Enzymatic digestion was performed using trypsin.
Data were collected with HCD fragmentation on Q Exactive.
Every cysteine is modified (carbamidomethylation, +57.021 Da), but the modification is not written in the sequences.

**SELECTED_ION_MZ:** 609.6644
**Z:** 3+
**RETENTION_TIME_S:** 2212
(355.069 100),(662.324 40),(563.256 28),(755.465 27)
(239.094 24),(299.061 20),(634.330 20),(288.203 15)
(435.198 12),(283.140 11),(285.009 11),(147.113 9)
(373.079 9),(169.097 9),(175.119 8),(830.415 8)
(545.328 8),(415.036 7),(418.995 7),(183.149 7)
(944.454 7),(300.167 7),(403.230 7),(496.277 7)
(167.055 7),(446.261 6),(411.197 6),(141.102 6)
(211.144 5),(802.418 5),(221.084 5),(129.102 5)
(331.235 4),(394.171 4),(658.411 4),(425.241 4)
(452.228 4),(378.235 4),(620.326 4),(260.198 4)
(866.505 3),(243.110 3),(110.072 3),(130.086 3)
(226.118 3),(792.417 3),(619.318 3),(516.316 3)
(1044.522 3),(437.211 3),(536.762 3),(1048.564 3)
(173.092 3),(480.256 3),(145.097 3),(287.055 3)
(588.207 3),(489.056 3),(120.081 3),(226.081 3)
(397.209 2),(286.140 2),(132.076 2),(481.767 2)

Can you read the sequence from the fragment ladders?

The 3+ precursor at m/z 609.6644 corresponds to a neutral mass of 1825.971 Da.

y ions: C-terminus first, starting mass water plus a proton (19.018):
y1 147.113: +128.095 = K
y2 260.198: +113.085 = L/I
y3 331.235: +71.037 = A
y4 446.261: +115.026 = D
y5 545.328: +99.067 = V
y6 658.411: +113.083 = L/I
y7 755.465: +97.054 = P
Going from the last y ion to the whole peptide (MH+): 1071.51 = residues not identified by this step

Starting from a proton (1.007), the b series reads from the N-terminus:
b ion 435.198: +434.191 = residues not identified by this step
b ion 563.256: +128.058 = Q
b ion 662.324: +99.068 = V
b ion 830.415: +168.091 = possibly A + P (order not shown)
b ion 944.454: +114.039 = N

The complement of y 755.465 lies 128.07 from b 944.454: Q

Together the steps give <434.191>QV<168.091>NQPLVDALK, with each open stretch written as its mass. L = Leu or Ile.

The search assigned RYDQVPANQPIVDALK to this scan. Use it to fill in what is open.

434.191: RYD, 434.191 by calculation
168.091: PA, 168.090 by calculation
Calculated mass 1825.969 Da; observed 1825.971 Da.

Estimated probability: 0.99
Explained peaks:
mz,ion
147.113,y1 +K
260.198,y2 +L
331.235,y3 +A
446.261,y4 +D
545.328,y5 +V
658.411,y6 +I
755.465,y7 +P
378.235,y7++
435.198,b3 +RYD
563.256,b4 +Q
662.324,b5 +V
830.415,b7 +PA
944.454,b8 +N
536.762,b9++ +Q
129.102,y1-H2O
130.086,y1-NH3
866.505,y8-NH3
634.330,a5
802.418,a7
283.140,internal PAN
286.140,internal VDA
411.197,internal PANQ
425.241,internal PIVD
496.277,internal PIVDA